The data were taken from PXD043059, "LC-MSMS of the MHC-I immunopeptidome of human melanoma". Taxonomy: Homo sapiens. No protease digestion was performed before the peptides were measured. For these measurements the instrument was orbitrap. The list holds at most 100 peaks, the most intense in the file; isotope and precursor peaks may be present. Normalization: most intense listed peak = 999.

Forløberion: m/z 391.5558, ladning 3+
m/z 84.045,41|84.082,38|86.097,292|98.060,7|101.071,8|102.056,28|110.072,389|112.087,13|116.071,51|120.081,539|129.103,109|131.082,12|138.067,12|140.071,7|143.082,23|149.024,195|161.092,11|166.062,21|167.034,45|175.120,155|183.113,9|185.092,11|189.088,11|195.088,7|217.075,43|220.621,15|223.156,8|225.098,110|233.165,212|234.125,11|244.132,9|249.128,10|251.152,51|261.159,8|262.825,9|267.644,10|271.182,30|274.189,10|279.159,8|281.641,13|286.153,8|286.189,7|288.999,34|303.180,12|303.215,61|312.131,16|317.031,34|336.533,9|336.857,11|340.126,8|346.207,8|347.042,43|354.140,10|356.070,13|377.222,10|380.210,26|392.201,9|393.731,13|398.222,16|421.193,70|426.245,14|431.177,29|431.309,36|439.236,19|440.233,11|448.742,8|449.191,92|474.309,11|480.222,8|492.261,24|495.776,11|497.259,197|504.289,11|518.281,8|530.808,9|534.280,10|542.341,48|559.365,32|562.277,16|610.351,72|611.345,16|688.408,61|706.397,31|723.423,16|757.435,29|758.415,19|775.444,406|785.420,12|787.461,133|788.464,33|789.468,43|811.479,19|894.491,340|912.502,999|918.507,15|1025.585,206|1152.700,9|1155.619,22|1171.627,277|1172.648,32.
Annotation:
175.120  y1 +R
303.215  y2 +K
431.309  y3 +K
559.365  y4 +Q
688.408  y5 +E
775.444  y6 +S
912.502  y7 +H
1025.585  y8 +L
261.159  b2 +FL
398.222  b3 +H
286.189  y2-NH3
542.341  y4-NH3
757.435  y6-H2O
758.415  y6-NH3
894.491  y7-H2O
504.289  y8-H2O++
380.210  b3-H2O
234.125  b4-H2O++
233.165  a2
1172.648  p
223.156  internal LH-CO
251.152  internal LH
354.140  internal HSE
84.045  Imm-E-H2O
84.082  Imm-K-NH3
86.097  Imm-L/I
101.071  Imm-Q
102.056  Imm-E
110.072  Imm-H
112.087  Imm-R-NH3
120.081  Imm-F
Leading candidate: FLHSEQKKR
Estimated confidence: near certain, 99%
Mods: none | Monoisotopic mass: 1171.6462 Da | Matched intensity: 65% | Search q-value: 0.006 | Precursor neutral mass: 1171.646 Da
Probably mixed in: HSSHLIGHQR, charge 3, m/z 391.21; its peaks: b2 225.098, y2 303.180, b3 312.131, b4 449.191, y4 497.259, b5 562.277, y6 723.423